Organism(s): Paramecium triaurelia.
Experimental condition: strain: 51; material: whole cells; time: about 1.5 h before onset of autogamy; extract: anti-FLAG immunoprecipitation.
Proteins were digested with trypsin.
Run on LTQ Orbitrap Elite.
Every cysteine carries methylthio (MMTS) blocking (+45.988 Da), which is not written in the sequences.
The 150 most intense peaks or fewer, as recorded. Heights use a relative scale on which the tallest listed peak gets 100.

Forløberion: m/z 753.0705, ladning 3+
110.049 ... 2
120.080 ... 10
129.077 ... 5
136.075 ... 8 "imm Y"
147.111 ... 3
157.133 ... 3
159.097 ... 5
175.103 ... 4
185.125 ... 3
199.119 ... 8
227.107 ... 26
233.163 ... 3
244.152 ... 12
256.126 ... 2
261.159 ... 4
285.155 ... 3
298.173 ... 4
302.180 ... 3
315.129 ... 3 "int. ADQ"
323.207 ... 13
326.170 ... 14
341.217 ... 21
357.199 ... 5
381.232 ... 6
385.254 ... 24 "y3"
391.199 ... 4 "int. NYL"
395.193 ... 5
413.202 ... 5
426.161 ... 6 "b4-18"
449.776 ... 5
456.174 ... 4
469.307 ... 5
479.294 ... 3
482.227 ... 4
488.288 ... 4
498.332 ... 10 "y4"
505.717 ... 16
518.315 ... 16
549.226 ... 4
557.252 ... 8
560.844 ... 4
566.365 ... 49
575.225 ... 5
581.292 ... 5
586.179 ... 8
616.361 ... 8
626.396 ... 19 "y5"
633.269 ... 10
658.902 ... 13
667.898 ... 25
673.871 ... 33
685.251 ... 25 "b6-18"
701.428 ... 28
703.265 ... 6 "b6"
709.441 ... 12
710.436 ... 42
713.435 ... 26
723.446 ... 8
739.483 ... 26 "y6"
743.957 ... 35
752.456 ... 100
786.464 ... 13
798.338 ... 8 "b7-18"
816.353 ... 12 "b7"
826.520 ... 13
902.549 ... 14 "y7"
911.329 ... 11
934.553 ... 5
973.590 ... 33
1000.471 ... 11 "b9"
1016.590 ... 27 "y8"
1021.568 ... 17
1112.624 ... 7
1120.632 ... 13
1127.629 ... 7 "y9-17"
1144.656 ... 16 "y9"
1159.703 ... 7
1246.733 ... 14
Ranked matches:
1. EADQMQIIALQNYLQIPIR, probability 0.99
Monoisotopic mass: 2256.1936 Da | Precursor mass error: -1.8 ppm | Matched intensity: 22% | Bonds covered: 10 of 18 | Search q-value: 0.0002 | Measured neutral mass: 2256.190 Da | Residues the ladder does not order: E1-Q6, I8-A9, P17-R19